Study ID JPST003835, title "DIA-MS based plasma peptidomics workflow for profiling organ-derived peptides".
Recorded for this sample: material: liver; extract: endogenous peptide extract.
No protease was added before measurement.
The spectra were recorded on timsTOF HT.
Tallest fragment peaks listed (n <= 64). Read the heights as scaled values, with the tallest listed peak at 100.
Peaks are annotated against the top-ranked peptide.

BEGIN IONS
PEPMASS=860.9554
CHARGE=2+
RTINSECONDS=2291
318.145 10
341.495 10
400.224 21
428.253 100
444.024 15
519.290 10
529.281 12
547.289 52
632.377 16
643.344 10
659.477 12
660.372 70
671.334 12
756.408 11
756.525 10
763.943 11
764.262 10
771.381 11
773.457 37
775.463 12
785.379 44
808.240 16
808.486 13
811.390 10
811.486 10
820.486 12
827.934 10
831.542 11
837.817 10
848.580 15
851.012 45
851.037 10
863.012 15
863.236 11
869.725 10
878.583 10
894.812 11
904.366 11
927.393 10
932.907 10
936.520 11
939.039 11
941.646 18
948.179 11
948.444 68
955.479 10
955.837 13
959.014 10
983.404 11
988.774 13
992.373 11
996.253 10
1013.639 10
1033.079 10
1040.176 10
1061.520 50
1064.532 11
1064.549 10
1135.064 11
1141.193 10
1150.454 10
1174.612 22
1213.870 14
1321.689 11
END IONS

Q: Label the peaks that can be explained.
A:
  400.224 b_4
  428.253 y_4
  519.290 a_5
  529.281 b_5-H2O
  547.289 b_5
  632.377 a_6
  643.344 b_6-NH3
  660.372 b_6
  671.334 y_6
  773.457 b_7
  785.379 y_7
  936.520 b_8
  948.444 y_8
  1061.520 y_9
  1174.612 y_10
  1321.689 y_11

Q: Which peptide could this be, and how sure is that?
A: SQLAFLLYNDQPPKS
Estimated confidence: near certain, 99%
Other candidates: none

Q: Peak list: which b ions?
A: b4, b5, b6, b7 and b8.

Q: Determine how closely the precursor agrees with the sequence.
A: Theory gives m/z 860.9489; the error is then +7.6 ppm.